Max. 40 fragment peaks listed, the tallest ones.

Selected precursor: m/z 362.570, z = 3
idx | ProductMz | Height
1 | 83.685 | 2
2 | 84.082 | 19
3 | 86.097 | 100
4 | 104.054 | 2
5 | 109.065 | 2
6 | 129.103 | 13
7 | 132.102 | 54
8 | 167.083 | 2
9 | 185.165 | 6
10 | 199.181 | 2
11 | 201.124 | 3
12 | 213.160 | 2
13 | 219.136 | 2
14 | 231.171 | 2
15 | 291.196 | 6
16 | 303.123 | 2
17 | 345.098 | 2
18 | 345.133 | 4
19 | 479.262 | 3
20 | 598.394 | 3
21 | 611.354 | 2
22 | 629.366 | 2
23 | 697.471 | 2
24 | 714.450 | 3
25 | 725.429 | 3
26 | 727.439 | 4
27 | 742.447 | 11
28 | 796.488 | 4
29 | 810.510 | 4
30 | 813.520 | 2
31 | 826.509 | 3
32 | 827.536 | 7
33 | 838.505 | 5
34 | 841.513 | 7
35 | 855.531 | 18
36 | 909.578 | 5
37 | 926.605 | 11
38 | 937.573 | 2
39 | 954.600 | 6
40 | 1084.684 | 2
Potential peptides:
  KEKKDILVL | secure
Mods: none
Formula: C50H92N12O14
Intensity explained: 73%
Cleavages seen: 4 of 8
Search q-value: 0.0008
Protein match: LIX1-like protein (LIX1L, Q8IVB5)
Protein positions: 316-324
Protein's organism: Homo sapiens
Neutral mass: 1084.688 Da
Stretches of unproven order: K1-D5
Peak assignments: 132.10 y1, 231.17 y2, 629.37 b5, 742.45 b6, 855.53 b7, 954.60 b8, 213.16 y2-H2O, 611.35 b5-H2O, 838.51 b7-NH3, 937.57 b8-NH3, 714.45 a6, 827.54 a7, 926.61 a8, 84.08 imm. K-NH3, 86.10 imm. L/I

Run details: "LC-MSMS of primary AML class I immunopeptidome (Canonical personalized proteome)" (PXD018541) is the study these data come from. This sample is of Homo sapiens origin. Experimental condition: material: leukemic blasts; clinical group: acute myeloid leukemia; extract: MHC class I peptides. The experiment did not involve protease digestion of the sample. The measurements were made on Q Exactive HF.